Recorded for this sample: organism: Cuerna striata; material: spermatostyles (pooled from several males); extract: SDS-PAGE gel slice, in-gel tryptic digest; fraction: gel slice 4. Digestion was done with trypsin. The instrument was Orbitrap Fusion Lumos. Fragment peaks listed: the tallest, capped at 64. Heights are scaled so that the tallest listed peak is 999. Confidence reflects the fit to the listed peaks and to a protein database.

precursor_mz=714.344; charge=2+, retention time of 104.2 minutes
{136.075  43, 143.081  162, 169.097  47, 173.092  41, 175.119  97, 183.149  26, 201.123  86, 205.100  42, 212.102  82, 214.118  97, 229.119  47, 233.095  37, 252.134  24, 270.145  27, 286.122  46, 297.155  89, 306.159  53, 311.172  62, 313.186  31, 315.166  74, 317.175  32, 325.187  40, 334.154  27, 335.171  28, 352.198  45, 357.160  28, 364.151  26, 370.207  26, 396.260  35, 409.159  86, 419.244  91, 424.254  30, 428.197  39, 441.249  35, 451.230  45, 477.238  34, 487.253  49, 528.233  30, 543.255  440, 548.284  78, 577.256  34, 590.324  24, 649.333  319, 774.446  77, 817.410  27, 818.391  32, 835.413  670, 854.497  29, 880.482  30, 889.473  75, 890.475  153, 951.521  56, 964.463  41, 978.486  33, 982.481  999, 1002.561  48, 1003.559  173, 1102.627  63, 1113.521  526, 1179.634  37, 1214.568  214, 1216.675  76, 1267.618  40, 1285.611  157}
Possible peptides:
* AAATMFWTELMR, 99%
Modifications: none; Molecular formula: C64H98N16O17S2; Explained intensity: 61%; Cleavages seen: 10 of 11; Observed mass: 1426.673 Da; Residues the ladder does not order: none
Interpreted peaks: {"b2+": 143.08, "int. AT": 173.09, "y1+": 175.12, "int. TM-CO": 205.10, "b3+": 214.12, "int. TM": 233.10, "b4-H2O+": 297.16, "y2+": 306.16, "b4+": 315.17, "int. FW": 334.15, "y3+": 419.24, "b5-H2O+": 428.20, "y4+": 548.28, "y5+": 649.33, "y6-NH3+": 818.39, "y6+": 835.41, "y7-H2O+": 964.46, "y7+": 982.48, "y8+": 1113.52, "y9+": 1214.57, "y10+": 1285.61}
Probable second peptide in the scan: LPNVIDALLSTNR (2+, m/z 713.41): b3+ 325.19, b4+ 424.25, y4+ 477.24, y5+ 590.32, y7+ 774.45, y8+ 889.47, y9+ 1002.56